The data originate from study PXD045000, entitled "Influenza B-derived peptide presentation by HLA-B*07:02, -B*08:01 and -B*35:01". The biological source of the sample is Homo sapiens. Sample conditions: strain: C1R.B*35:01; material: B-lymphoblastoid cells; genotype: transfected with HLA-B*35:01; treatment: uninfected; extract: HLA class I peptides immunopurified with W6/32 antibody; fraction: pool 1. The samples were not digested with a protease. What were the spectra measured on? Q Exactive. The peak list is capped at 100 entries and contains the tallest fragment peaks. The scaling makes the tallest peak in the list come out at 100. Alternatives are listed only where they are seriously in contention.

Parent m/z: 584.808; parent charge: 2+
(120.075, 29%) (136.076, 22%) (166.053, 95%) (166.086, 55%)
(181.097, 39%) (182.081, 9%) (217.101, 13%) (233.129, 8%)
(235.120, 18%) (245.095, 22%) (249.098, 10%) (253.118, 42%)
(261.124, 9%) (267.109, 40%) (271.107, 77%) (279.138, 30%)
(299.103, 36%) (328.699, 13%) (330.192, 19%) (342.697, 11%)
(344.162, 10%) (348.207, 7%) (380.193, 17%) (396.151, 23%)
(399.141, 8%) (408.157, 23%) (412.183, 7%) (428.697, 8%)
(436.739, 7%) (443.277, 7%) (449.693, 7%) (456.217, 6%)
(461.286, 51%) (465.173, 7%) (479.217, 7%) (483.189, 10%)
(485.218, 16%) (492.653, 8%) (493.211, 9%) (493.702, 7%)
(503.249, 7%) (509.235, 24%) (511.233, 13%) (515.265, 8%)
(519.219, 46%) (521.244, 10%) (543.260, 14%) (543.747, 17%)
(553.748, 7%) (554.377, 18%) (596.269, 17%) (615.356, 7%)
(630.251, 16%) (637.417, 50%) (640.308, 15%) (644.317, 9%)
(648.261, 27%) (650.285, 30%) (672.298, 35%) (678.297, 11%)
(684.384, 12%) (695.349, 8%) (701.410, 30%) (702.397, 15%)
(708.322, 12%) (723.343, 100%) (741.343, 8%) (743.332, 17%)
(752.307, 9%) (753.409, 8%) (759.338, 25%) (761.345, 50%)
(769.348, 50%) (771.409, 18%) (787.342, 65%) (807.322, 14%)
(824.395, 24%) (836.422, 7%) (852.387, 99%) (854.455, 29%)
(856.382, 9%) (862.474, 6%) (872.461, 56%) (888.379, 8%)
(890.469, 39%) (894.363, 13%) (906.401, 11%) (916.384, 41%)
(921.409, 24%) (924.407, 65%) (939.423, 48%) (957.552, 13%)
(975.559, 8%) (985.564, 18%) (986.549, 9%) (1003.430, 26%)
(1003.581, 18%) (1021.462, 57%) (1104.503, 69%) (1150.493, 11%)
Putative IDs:
  HPLLPGSSTIM[Oxidation] 99%
Modified residues: oxidation on M11
Molecular formula: C51H85N13O16S
Theoretical neutral mass: 1167.5958 Da
Share of listed intensity explained: 18%
Backbone bonds with an ion: 7 of 10
Protein match: Nuclear pore membrane glycoprotein 210 (NUP210, Q8TEM1)
Organism: Homo sapiens
Order not shown by the fragments: H1-P2, P5-G6, S8-T9
Assigned peaks:
y1	166.053
b2	235.120
y2	279.138
b3-H2O	330.192
b7-H2O^2+	342.697
b3	348.207
b9-H2O^2+	436.739
b4-H2O	443.277
b4	461.286
b6	615.356
b7-H2O	684.384
b7	702.397
y7	708.322
b8-H2O	771.409
a9	862.474
b9-H2O	872.461
b9	890.469
b10-H2O	985.564
Probable second peptide in the scan: M[Oxidation]PYLEHESF (2+, m/z 584.76): y1 166.086, b2 245.095, y2 253.118, b3 408.157, y4 519.219, b4 521.244, y5 648.261, b5 650.285, y6 761.345, b6 787.342, b7 916.384, y7 924.407, y8 1021.462